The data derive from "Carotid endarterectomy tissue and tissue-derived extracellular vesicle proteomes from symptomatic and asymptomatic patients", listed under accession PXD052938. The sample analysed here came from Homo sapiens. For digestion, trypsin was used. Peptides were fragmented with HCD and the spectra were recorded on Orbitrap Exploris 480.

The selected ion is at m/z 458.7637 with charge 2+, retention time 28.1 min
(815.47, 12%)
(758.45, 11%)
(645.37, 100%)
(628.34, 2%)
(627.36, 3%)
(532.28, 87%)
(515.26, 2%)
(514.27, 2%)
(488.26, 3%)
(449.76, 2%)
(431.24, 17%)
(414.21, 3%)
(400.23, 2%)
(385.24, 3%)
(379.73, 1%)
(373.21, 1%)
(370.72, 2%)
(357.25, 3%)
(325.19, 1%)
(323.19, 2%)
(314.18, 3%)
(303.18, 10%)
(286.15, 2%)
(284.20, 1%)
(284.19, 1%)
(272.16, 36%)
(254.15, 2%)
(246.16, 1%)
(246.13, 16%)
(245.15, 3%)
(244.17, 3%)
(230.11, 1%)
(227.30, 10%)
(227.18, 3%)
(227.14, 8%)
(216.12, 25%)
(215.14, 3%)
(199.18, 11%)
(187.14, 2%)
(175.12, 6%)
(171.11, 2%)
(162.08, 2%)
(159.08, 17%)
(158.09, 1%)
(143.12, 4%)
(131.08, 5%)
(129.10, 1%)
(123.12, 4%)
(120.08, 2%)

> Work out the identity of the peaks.
y1 +R 175.12, y2 +A 246.16, y3 +G 303.18, y4 +Q 431.24, y4^2 216.12, y5 +T 532.28, y6 +I 645.37, y6^2 323.19, y7 +I 758.45, y7^2 379.73, y8 +G 815.47, b2 +TG 159.08, b3 +I 272.16, b4 +I 385.24, y1-NH3 158.09, y3-NH3 286.15, y4-NH3 414.21, y5-H2O 514.27, y5-NH3 515.26, y6-H2O 627.36, y6-NH3 628.34, y6-H2O^2 314.18, y7-H2O^2 370.72, b3-H2O 254.15, a2 131.08, a3 244.17, a4 357.25, precursor-H2O^2 449.76, internal GI-CO 143.12, internal GI 171.11, internal IT-CO 187.14, internal II-CO 199.18, internal IT 215.14, internal II 227.18, internal TQ 230.11, internal GII 284.20

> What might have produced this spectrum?
TGIITQGAR
Confidence: high